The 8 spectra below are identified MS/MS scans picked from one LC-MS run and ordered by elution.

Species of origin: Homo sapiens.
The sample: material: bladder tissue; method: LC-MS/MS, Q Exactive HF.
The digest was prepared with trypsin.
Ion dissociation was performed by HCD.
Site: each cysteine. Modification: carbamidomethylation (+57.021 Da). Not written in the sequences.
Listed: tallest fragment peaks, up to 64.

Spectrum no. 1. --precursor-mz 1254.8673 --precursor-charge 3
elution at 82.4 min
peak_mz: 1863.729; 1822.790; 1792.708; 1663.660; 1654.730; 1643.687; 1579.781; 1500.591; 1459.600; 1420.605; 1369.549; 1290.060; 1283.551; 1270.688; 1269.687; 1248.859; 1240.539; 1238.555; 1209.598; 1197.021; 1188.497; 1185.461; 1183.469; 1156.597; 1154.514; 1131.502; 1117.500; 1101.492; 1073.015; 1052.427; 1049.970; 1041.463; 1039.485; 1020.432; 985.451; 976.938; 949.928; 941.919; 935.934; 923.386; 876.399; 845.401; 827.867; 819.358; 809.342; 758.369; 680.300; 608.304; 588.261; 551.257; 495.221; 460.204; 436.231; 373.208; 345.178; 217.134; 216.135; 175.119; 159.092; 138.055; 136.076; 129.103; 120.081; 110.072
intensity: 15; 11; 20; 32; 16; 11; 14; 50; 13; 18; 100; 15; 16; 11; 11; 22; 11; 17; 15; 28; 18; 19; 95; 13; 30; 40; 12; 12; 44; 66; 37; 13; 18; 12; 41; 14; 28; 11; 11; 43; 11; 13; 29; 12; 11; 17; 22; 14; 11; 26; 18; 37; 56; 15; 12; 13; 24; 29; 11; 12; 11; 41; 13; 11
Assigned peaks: 175.119 (y1 +R), 436.231 (y3 +FN), 551.257 (y4 +D), 680.300 (y5 +E), 809.342 (y6 +E), 923.386 (y7 +N), 1052.427 (y8 +E), 1183.469 (y9 +M), 1369.549 (y10 +W), 1500.591 (y11 +M), 1663.660 (y12 +Y), 1792.708 (y13 +E), 1863.729 (y14 +A), 216.135 (b2 +SK), 345.178 (b3 +E), 460.204 (b4 +D), 588.261 (b5 +Q), 758.369 (b7 +GL), 845.401 (b8 +S), 1039.485 (b10 +GH), 1154.514 (b11 +D), 1283.551 (b12 +E), 1654.730 (b15 +KEN), 827.867 (b15(2+)), 876.399 (b16(2+) +P), 949.928 (b17(2+) +F), 985.451 (b18(2+) +A), 1049.970 (b19(2+) +E), 1131.502 (b20(2+) +Y), 1197.021 (b21(2+) +M), 1290.060 (b22(2+) +W), 819.358 (b15-17(2+)), 976.938 (b18-17(2+)), 1041.463 (b19-17(2+)), 1248.859 (parent-17(3+)), 110.072 (immonium H), 120.081 (immonium F), 136.076 (immonium Y), 159.092 (immonium W)
ID: SKEDQGLSGHDEKENPFAEYMWMENEEDFNR with an M+1 precursor 0.90
Calculated monoisotopic mass: 3760.5682 Da; Explained intensity: 73%; Backbone bonds with an ion: 24 of 30; Protein's organism: Homo sapiens; Measured neutral mass: 3761.580 Da (M+1 peak)

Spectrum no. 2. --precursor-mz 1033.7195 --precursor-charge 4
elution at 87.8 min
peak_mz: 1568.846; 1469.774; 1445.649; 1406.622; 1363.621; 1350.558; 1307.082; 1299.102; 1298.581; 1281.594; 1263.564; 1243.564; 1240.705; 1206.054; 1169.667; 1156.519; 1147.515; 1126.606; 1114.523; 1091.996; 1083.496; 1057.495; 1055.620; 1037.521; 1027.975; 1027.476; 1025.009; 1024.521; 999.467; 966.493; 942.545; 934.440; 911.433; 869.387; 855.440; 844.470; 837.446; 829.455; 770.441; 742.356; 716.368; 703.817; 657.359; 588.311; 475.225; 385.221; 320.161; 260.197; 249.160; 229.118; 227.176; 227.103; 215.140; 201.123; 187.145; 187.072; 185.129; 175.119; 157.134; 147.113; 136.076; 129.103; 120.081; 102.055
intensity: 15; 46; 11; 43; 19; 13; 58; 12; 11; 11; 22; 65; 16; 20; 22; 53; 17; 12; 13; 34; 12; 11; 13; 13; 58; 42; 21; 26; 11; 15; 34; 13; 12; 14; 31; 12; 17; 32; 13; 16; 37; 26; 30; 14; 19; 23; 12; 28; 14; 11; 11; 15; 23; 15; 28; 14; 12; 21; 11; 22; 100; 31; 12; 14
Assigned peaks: 147.113 (y1 +K), 260.197 (y2 +L), 657.359 (y6), 770.441 (y7 +L), 934.440 (y17(2+)), 1027.476 (y19(2+) +GE), 1091.996 (y20(2+) +E), 1156.519 (y21(2+) +E), 1206.054 (y22(2+) +V), 1263.564 (y23(2+) +D), 1307.082 (y24(2+) +S), 1363.621 (y25(2+) +I), 385.221 (b4), 742.356 (b7 +PEM), 855.440 (b8 +L), 1057.495 (b10 +SD), 1114.523 (b11 +G), 1243.564 (b12 +E), 1406.622 (b13 +Y), 703.817 (b13(2+)), 129.103 (y1-18), 1147.515 (y21-18(2+)), 187.072 (internal GE), 201.123 (internal LS), 227.103 (internal PE), 229.118 (internal VE), 102.055 (immonium E), 136.076 (immonium Y), 1027.975 (y19(2+)+i)
ID: KANAPEMLSDGEYISDVEEGEDAMTGDTDKYLGPQDLK 0.90
Calculated monoisotopic mass: 4130.8460 Da; Explained intensity: 58%; Backbone bonds with an ion: 18 of 37; Protein's organism: Homo sapiens; Measured neutral mass: 4130.849 Da

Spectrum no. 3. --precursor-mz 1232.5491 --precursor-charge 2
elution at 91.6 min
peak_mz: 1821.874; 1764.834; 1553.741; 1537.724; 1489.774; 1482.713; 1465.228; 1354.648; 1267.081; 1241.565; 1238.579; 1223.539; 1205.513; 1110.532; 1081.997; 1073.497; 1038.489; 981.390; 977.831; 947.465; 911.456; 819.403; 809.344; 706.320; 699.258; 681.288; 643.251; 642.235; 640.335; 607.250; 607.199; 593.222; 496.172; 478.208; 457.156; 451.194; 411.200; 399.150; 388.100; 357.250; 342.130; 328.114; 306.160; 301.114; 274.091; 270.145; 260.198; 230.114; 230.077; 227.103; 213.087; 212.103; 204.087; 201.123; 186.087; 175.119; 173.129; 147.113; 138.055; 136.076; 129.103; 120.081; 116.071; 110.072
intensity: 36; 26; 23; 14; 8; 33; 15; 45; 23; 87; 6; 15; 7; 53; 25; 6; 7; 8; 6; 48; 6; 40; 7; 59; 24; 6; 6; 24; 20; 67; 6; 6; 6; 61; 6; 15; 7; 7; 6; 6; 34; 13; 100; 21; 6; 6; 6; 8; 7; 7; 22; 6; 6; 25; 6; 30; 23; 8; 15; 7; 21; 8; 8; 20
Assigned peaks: 175.119 (y1 +R), 306.160 (y2 +M), 478.208 (y4 +GD), 607.250 (y5 +E), 706.320 (y6 +V), 819.403 (y7 +I), 947.465 (y8 +Q), 1110.532 (y9 +Y), 1241.565 (y10 +M), 1354.648 (y11 +I), 1482.713 (y12 +Q), 1553.741 (y13 +A), 1764.834 (y15 +PN), 1821.874 (y16 +G), 1081.997 (y19(2+) +PDE), 186.087 (b2 +AN), 301.114 (b3 +D), 642.235 (b6 +PDE), 699.258 (b7 +G), 981.390 (b10 +PNA), 496.172 (b5-17), 1205.513 (b12-17), 1223.539 (parent-17(2+)), 212.103 (internal PN), 213.087 (internal DP), 230.077 (internal ND), 328.114 (internal DPD), 342.130 (internal PDE), 399.150 (internal PDEG), 411.200 (internal PNAQ), 457.156 (internal DPDE), 136.076 (immonium Y)
ID: ANDPDEGPNAQIMYQIVEGDMR with an M+1 precursor 0.90
Calculated monoisotopic mass: 2462.0842 Da; Explained intensity: 74%; Backbone bonds with an ion: 16 of 21; Protein's organism: Homo sapiens; Measured neutral mass: 2463.084 Da (M+1 peak)

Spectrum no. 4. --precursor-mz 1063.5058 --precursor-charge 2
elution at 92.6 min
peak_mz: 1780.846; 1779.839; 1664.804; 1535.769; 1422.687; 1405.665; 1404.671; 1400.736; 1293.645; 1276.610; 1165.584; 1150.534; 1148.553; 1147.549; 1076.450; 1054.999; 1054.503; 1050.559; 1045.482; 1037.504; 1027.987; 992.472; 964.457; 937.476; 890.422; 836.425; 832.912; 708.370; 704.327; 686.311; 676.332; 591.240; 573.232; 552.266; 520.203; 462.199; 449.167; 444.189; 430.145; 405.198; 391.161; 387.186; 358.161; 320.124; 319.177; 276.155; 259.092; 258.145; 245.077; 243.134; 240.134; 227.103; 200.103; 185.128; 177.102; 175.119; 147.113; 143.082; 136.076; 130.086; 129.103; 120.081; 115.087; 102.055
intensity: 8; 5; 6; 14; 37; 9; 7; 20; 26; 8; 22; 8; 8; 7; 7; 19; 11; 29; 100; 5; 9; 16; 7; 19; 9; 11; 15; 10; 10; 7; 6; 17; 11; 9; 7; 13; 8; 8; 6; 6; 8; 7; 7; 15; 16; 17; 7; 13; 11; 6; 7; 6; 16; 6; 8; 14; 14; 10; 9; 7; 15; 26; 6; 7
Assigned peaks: 147.113 (y1 +K), 276.155 (y2 +E), 405.198 (y3 +E), 552.266 (y4 +F), 708.370 (y5 +R), 836.425 (y6 +Q), 937.476 (y7 +T), 1050.559 (y8 +L), 1165.584 (y9 +D), 1293.645 (y10 +Q), 1422.687 (y11 +E), 1535.769 (y12 +I), 1664.804 (y13 +E), 832.912 (y13(2+)), 1779.839 (y14 +D), 890.422 (y14(2+)), 992.472 (y16(2+) +GF), 1027.987 (y17(2+) +A), 143.082 (b2 +AA), 200.103 (b3 +G), 462.199 (b5 +FD), 591.240 (b6 +E), 704.327 (b7 +I), 1076.450 (b10 +EQD), 129.103 (y1-18), 130.086 (y1-17), 258.145 (y2-18), 387.186 (y3-18), 1148.553 (y9-17), 1276.610 (y10-17), 1404.671 (y11-18), 1405.665 (y11-17), 444.189 (b5-18), 573.232 (b6-18), 686.311 (b7-18), 115.087 (a2), 676.332 (a7), 1054.503 (parent-18(2+)), 1054.999 (parent-17(2+)), 243.134 (internal EI), 245.077 (internal DE), 259.092 (internal EE), 320.124 (internal GFD), 358.161 (internal DEI), 391.161 (internal AGFD), 449.167 (internal GFDE), 102.055 (immonium E), 120.081 (immonium F), 1780.846 (y14+i)
ID: AAGFDEIEQDLTQRFEEK 0.99
Calculated monoisotopic mass: 2124.9964 Da; Explained intensity: 72%; Backbone bonds with an ion: 17 of 17; Protein's organism: Homo sapiens; Measured neutral mass: 2124.997 Da

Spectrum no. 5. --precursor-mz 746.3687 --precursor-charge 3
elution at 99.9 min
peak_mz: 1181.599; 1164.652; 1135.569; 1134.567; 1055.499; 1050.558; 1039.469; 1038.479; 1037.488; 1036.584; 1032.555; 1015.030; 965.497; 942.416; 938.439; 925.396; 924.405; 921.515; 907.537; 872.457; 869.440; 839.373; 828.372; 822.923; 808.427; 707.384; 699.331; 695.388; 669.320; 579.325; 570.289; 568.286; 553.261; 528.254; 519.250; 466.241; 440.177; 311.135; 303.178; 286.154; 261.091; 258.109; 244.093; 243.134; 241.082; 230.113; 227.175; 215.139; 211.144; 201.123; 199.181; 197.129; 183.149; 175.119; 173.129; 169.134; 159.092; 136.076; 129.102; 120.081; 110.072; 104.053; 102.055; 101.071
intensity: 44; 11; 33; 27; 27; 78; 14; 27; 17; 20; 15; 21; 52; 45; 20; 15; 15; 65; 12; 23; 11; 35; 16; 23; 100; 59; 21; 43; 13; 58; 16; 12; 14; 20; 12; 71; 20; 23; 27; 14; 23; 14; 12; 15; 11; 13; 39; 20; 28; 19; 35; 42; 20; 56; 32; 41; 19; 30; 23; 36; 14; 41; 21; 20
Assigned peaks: 175.119 (y1 +R), 303.178 (y2 +Q), 466.241 (y3 +Y), 579.325 (y4 +I), 707.384 (y5 +Q), 808.427 (y6 +T), 921.515 (y7 +L), 1050.558 (y8 +E), 1181.599 (y9 +M), 570.289 (b5), 699.331 (b6 +E), 828.372 (b7 +E), 942.416 (b8 +N), 1055.499 (b9 +L), 286.154 (y2-17), 1032.555 (y8-18), 311.135 (b3-17), 440.177 (b4-17), 553.261 (b5-17), 924.405 (b8-18), 925.396 (b8-17), 1037.488 (b9-18), 1038.479 (b9-17), 101.071 (a1), 197.129 (internal LT-18), 215.139 (internal LT), 230.113 (internal TQ), 243.134 (internal EL), 244.093 (internal EN), 258.109 (internal QE), 261.091 (internal ME), 102.055 (immonium E), 104.053 (immonium M), 136.076 (immonium Y)
ID: QAQELEENLMELTQIYQR with an M+1 precursor 0.90
Calculated monoisotopic mass: 2235.0841 Da; Explained intensity: 60%; Backbone bonds with an ion: 13 of 17; Protein's organism: Homo sapiens; Measured neutral mass: 2236.084 Da (M+1 peak)

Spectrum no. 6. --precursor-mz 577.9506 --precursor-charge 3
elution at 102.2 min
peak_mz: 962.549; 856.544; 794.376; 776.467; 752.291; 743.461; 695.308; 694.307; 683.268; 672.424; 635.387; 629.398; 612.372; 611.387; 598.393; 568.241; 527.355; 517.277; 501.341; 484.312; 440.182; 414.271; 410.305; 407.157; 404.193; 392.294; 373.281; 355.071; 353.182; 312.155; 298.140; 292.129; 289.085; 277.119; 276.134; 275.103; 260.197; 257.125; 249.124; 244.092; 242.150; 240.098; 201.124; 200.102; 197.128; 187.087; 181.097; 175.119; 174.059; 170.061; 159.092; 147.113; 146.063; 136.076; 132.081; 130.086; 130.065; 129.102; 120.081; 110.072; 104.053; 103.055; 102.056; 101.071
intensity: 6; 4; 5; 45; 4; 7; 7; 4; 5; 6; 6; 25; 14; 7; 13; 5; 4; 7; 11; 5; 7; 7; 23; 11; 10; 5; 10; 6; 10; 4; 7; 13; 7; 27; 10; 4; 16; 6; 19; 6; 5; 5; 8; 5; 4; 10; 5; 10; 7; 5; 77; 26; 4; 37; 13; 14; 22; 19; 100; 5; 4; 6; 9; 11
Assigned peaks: 147.113 (y1 +K), 260.197 (y2 +L), 373.281 (y3 +L), 501.341 (y4 +Q), 629.398 (y5 +Q), 776.467 (y6 +F), 962.549 (y7 +W), 277.119 (b2 +FE), 440.182 (b3 +Y), 568.241 (b4 +Q), 683.268 (b5 +D), 129.102 (y1-18), 130.086 (y1-17), 484.312 (y4-17), 612.372 (y5-17), 752.291 (b6-18), 249.124 (a2), 242.150 (internal QL), 244.092 (internal QD), 257.125 (internal QQ), 276.134 (internal FQ), 292.129 (internal YQ), 404.193 (internal FQQ), 407.157 (internal YQD), 517.277 (internal FQQL), 101.071 (immonium Q), 102.056 (immonium E), 120.081 (immonium F), 136.076 (immonium Y), 159.092 (immonium W)
ID: FEYQDSWFQQLLK 0.99
Calculated monoisotopic mass: 1730.8304 Da; Explained intensity: 69%; Backbone bonds with an ion: 11 of 12; Protein's organism: Homo sapiens; Measured neutral mass: 1730.830 Da

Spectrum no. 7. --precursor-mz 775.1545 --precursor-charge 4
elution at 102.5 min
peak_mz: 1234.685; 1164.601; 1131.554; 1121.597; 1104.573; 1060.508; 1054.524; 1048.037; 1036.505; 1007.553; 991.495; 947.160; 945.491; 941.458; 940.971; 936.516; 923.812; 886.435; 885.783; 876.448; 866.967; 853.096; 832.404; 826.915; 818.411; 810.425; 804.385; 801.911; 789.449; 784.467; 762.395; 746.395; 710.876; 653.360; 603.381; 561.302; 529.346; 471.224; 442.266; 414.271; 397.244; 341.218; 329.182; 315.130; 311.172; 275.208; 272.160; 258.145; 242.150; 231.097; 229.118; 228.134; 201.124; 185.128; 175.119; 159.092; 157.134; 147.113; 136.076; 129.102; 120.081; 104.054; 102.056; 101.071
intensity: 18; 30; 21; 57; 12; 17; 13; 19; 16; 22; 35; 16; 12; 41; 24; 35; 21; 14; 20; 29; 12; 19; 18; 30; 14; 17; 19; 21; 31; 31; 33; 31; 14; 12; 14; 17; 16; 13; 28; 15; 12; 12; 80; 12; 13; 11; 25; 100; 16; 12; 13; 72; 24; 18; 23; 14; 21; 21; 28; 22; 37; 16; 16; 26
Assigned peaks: 147.113 (y1 +K), 275.208 (y2 +K), 603.381 (y5 +SLQ), 789.449 (y7 +GE), 936.516 (y8 +F), 1007.553 (y9 +A), 1234.685 (y11 +IN), 653.360 (y12(2+) +A), 710.876 (y13(2+) +D), 746.395 (y14(2+) +A), 810.425 (y15(2+) +Q), 866.967 (y16(2+) +L), 885.783 (y24(3+)), 947.160 (y26(3+) +AI), 258.145 (b3 +SGL), 329.182 (b4 +A), 442.266 (b5 +I), 1121.597 (b11), 561.302 (b11(2+)), 129.102 (y1-18), 801.911 (y15-17(2+)), 311.172 (b4-18), 1104.573 (b11-17), 414.271 (a5), 157.134 (internal LA-28), 185.128 (internal LA), 201.124 (internal SL), 228.134 (internal IN), 229.118 (internal DL), 242.150 (internal QL), 315.130 (internal QAD), 101.071 (immonium Q), 102.056 (immonium E), 120.081 (immonium F)
ID: SGLAIVSQHDLDQLQADAINAFGESLQKK with an M+1 precursor 0.90
Calculated monoisotopic mass: 3095.5887 Da; Explained intensity: 59%; Backbone bonds with an ion: 16 of 28; Protein's organism: Homo sapiens; Measured neutral mass: 3096.589 Da (M+1 peak)

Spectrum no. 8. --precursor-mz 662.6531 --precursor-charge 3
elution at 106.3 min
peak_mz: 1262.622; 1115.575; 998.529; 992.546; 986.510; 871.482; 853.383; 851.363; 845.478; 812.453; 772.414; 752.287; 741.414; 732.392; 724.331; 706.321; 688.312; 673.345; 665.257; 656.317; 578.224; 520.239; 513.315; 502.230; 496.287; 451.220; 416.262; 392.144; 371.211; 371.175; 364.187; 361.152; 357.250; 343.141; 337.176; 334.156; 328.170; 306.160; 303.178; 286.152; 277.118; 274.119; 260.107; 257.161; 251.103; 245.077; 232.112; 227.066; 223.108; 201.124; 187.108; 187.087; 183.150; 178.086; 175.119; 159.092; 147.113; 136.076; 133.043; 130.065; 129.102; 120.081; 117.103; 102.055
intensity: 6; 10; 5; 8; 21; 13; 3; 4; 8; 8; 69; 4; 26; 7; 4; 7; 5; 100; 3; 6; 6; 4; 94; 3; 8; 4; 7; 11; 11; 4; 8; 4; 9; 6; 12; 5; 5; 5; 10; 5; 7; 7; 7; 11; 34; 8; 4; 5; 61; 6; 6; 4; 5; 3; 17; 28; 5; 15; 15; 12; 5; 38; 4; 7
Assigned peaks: 175.119 (y1 +R), 303.178 (y2 +Q), 416.262 (y3 +I), 513.315 (y4 +P), 257.161 (y4(2+)), 673.345 (y5 +C), 337.176 (y5(2+)), 772.414 (y6 +V), 871.482 (y7 +V), 986.510 (y8 +D), 1262.622 (y10 +FE), 251.103 (b2 +SY), 364.187 (b3 +L), 451.220 (b4 +S), 724.331 (b6 +SW), 286.152 (y2-17), 496.287 (y4-17), 656.317 (y5-17), 520.239 (b5-18), 706.321 (b6-18), 853.383 (b7-18), 223.108 (a2), 201.124 (internal LS), 227.066 (internal ED-18), 232.112 (internal VC-28), 245.077 (internal ED), 260.107 (internal VC), 274.119 (internal SW), 277.118 (internal FE), 306.160 (internal WF-28), 334.156 (internal WF), 343.141 (internal SSW-18), 361.152 (internal SSW), 371.175 (internal CPI), 392.144 (internal FED), 578.224 (internal WFED), 102.055 (immonium E), 120.081 (immonium F), 133.043 (immonium C(cam)), 136.076 (immonium Y), 159.092 (immonium W)
ID: SYLSSWFEDVVCPIQR 0.99
Calculated monoisotopic mass: 1984.9353 Da; Explained intensity: 81%; Backbone bonds with an ion: 12 of 15; Protein's organism: Homo sapiens; Measured neutral mass: 1984.937 Da